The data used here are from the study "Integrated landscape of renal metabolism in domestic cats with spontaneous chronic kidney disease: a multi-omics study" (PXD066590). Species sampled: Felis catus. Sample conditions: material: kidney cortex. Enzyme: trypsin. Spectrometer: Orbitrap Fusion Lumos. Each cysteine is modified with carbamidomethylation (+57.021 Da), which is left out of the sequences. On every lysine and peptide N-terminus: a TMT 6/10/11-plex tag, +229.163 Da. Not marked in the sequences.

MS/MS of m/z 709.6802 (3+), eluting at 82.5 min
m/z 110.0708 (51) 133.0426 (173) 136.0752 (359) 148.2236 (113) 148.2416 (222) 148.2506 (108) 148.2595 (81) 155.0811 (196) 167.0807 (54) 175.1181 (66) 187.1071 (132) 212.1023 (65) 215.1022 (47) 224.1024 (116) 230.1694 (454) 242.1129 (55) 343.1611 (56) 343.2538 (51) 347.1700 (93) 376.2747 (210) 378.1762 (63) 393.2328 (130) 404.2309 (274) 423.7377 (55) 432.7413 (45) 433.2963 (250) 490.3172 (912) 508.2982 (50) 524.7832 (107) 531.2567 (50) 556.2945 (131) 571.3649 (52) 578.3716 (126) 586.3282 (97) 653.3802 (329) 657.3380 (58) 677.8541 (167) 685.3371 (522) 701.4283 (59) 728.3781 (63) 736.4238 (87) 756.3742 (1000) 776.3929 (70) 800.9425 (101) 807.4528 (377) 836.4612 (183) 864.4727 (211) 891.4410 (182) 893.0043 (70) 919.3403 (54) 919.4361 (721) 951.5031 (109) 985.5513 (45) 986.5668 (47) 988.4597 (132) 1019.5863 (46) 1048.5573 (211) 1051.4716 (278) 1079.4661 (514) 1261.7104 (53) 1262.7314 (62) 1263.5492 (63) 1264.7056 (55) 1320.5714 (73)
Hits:
#1 YYEAYCPSGPGYGGK [high, 99%]
Chemical formula: C92[13C]8H141N19[15N]2O28S
Calculated mass: 2126.0185 Da
Precursor mass error: +0.1 ppm
Intensity explained: 75%
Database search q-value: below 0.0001
Protein: LIM zinc-binding domain-containing protein (LPP, A0ABI8AAJ6)
Position in protein: 321-335
Order not shown by the fragments: P10-G11
Labelled peaks:
- immonium C(cam), 133.0426
- immonium Y, 136.0752
- GP internal, 155.0811
- GPG internal, 212.1023
- PSG-H2O internal, 224.1024
- cleaved tag, 230.1694
- PSG internal, 242.1129
- y1, 376.2747
- b1, 393.2328
- y6²⁺, 404.2309
- y7²⁺, 432.7413
- y2, 433.2963
- y3, 490.3172
- y9²⁺, 524.7832
- b2, 556.2945
- y4, 653.3802
- a3, 657.3380
- b3, 685.3371
- a4, 728.3781
- b4, 756.3742
- y6, 807.4528
- y7, 864.4727
- a5, 891.4410
- b5, 919.4361
- y8, 951.5031
- y9, 1048.5573
- a6, 1051.4716
- b6, 1079.4661
- b8, 1263.5492
- b9, 1320.5714